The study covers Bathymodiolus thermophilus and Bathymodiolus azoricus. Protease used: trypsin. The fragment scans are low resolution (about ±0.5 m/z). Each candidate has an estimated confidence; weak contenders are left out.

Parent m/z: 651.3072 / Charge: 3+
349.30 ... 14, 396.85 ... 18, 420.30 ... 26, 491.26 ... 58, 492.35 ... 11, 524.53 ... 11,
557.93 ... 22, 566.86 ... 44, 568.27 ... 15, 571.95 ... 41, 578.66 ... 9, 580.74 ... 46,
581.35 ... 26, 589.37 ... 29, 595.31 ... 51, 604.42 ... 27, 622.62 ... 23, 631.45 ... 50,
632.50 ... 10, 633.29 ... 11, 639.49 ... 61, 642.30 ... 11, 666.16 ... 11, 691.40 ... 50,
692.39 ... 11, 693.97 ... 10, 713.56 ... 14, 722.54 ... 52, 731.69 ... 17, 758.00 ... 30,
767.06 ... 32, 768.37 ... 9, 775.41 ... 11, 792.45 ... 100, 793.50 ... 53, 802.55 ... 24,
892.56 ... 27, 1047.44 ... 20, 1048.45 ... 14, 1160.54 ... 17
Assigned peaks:
349.30 y3
420.30 y4
491.26 y5
604.42 y6
691.40 y7
792.45 y8
396.85 y8++
1047.44 b9
524.53 b9++
1160.54 b10
580.74 b10++
631.45 b11++
731.69 b13++
767.06 b14++
802.55 b15++
775.41 y8-NH3
571.95 b10-H2O++
722.54 b13-H2O++
758.00 b14-H2O++
492.35 y5 13C
692.39 y7 13C
793.50 y8 13C
1048.45 b9 13C
First choice: TVHYQDMDGITSIAASDK - 0.90
Mods: none; Calculated monoisotopic mass: 1950.8993 Da; Explained intensity: 66%; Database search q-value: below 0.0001; Precursor neutral mass: 1950.900 Da; Order taken from the database: T1-G9, S16-K18